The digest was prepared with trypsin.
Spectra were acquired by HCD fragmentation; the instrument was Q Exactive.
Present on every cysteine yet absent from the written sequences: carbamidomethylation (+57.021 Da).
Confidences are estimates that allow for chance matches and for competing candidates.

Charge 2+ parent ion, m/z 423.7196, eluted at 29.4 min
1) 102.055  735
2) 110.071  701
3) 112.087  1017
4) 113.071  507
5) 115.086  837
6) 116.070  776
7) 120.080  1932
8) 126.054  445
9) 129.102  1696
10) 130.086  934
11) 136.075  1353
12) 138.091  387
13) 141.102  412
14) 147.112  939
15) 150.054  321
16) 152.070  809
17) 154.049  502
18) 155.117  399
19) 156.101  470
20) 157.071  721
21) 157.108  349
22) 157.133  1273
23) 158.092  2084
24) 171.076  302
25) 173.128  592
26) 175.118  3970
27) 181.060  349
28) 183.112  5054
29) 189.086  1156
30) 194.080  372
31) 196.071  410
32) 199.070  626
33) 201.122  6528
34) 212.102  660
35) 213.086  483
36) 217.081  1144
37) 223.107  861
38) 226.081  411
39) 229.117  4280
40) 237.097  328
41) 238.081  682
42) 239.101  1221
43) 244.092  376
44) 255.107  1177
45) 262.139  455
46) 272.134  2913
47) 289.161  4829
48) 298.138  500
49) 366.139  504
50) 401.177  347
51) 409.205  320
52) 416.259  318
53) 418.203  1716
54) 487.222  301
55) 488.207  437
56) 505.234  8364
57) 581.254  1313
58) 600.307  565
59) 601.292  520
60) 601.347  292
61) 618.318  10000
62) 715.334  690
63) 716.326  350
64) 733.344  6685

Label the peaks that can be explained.
y1 175.118; y2 289.161; y3 418.203; y4 505.234; y5 618.318; y6 733.344; b2 229.117; y1-H2O 157.108; y1-NH3 158.092; y2-NH3 272.134; y3-NH3 401.177; y4-H2O 487.222; y4-NH3 488.207; y5-H2O 600.307; y5-NH3 601.292; y6-H2O 715.334; a2 201.122; internal SE-CO 189.086; internal SE-H2O 199.070; internal SE 217.081; internal EN-H2O 226.081; internal EN 244.092; imm. E 102.055; imm. R-NH3 112.087

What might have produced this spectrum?
LDLSENR
Estimated probability: 99%

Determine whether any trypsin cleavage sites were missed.
None present.

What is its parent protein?
Bm5853 (Bm5853, A0A1I9GDI3), residues 96 to 102.

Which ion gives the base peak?
m/z 618.318 = y5; the last 5 residues (LSENR), charge 1+.

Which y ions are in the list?
y1, y2, y3, y4, y5 and y6.